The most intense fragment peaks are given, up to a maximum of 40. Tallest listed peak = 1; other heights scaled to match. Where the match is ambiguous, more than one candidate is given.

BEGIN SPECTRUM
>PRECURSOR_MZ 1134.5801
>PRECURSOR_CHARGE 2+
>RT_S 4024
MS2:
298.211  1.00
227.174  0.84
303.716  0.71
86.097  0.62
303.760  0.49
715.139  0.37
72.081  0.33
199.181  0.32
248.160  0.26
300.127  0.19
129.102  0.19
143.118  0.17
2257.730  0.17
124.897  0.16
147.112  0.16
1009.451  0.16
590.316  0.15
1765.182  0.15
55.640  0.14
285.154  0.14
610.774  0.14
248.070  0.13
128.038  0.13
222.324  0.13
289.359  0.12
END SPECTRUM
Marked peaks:
mz,ion
72.081,Imm-V
86.097,Imm-L/I
129.102,y1-18
147.112,y1
199.181,a2
227.174,b2
248.160,y2
285.154,int AVN
298.211,b3
300.127,int NGQ
590.316,y5
Candidate sequences: {"ILAVNGQSVQSFTDFANEVTK": "90%"}
Formula: C100H158N26O34
Calculated monoisotopic mass: 2267.1434 Da
Precursor error: +1.0 ppm
Matched intensity: 57%
Measured neutral mass: 2267.146 Da

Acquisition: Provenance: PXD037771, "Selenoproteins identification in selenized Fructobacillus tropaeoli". The material is from Fructobacillus tropaeoli. Conditions of this sample: strain: CRL 2034; material: cell-free extract; medium: MRSf; time: 24 h growth; extract: size-exclusion chromatography selenium peak fraction, trypsin digest. The protein sample was treated with trypsin for digestion. Instrument = Q Exactive HF; fragmentation = HCD.